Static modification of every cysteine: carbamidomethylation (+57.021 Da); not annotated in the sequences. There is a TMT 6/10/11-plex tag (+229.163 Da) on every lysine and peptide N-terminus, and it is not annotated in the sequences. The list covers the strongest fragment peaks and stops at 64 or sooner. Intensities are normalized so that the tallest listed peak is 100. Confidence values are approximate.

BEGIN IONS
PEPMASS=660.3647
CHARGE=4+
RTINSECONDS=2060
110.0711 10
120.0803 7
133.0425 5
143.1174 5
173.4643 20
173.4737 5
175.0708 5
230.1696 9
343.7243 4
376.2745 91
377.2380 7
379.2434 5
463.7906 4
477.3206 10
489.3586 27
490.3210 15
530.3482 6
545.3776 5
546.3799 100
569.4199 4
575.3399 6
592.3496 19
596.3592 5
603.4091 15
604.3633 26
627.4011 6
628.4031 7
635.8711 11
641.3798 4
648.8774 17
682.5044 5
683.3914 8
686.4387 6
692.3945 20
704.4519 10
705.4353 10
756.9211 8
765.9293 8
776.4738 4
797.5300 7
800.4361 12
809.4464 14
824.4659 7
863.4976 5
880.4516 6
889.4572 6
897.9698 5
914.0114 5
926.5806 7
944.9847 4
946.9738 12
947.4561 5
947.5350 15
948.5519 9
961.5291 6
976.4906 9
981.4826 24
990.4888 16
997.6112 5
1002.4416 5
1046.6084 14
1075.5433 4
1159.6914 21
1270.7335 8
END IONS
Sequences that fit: {"FIITAGDVIHSFSCN[Deamidated]SLGIK": 0.85, "FIITAGDVIHSFSCNSLGIK with an M+1 precursor": 0.15}
The extra dalton could be deamidation or an isotope peak.
Modified residues: deamidation on N15; Formula: C114[13C]8H194N26[15N]2O34S; Calculated monoisotopic mass: 2637.4242 Da; Bond coverage: 17 of 19; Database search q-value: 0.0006; Protein: Cytochrome c oxidase subunit 2 (CTHT_m000310, G1DJA1); Location: 176-195; Neutral mass: 2637.430 Da; Order not shown by the fragments: A5-D7
Fragment annotation (top candidate):
110.0711	H immonium
120.0803	F immonium
133.0425	C(cam) immonium
230.1696	cleaved tag
376.2745	y1
377.2380	b1
489.3586	y2
490.3210	b2
546.3799	y3
603.4091	b3
648.8774	b10^2+
683.3914	b11-18^2+
686.4387	b4-18
692.3945	b11^2+
704.4519	b4
756.9211	b12-18^2+
765.9293	b12^2+
800.4361	b13-18^2+
809.4464	b13^2+
880.4516	b14-18^2+
889.4572	b14^2+
946.9738	b15^2+
947.5350	b7
981.4826	b16-18^2+
990.4888	b16^2+
1046.6084	b8
1075.5433	b18^2+
1159.6914	b9

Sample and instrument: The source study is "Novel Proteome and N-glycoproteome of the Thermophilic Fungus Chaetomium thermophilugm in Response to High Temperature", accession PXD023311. This one is from Thermochaetoides thermophila. Sample conditions: strain: CGMCC 3.17990; material: mycelium; medium: CCM medium; time: 3 days growth; temperature: 30, 50 and 55 °C mixed in one TMT set; fraction: 2. Digestion was done with trypsin. The measurements used Q Exactive Plus as the mass spectrometer and HCD for fragmentation.